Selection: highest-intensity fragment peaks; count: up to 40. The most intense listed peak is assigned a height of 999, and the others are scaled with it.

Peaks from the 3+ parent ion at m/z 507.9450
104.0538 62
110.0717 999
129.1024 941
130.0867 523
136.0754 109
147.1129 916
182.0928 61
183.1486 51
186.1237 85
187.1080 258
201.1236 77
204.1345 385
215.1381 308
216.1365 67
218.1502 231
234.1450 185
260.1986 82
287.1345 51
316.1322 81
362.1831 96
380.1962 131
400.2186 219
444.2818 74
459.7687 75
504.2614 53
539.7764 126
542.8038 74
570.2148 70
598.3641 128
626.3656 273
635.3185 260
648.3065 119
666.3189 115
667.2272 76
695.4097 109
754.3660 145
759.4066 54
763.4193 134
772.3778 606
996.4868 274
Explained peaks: 147.1129 y1 | 234.1450 y2 | 444.2818 y4 | 759.4066 y7 | 626.3656 b6 | 763.4193 b7 | 504.2614 b9^2+ | 539.7764 b10^2+ | 129.1024 y1-18 | 130.0867 y1-17 | 216.1365 y2-18 | 695.4097 y7-64 | 598.3641 a6 | 316.1322 int PM[+15.9949]A | 104.0538 immonium M | 110.0717 immonium H
Top candidate: RTGTPIHPM[+15.9949]APLSK
Confidence in the match: 90%
PTMs: oxidation on M9
Matched intensity: 54%
Cleavages seen: 6 of 13
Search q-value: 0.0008
Protein: Gluconokinase (gntK, P12011)
Position in protein: 123-136

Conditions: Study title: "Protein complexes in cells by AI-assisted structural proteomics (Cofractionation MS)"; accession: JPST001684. Sample organism: Bacillus subtilis subsp. subtilis str. 168. The digesting enzyme was trypsin. These spectra were measured on Q Exactive.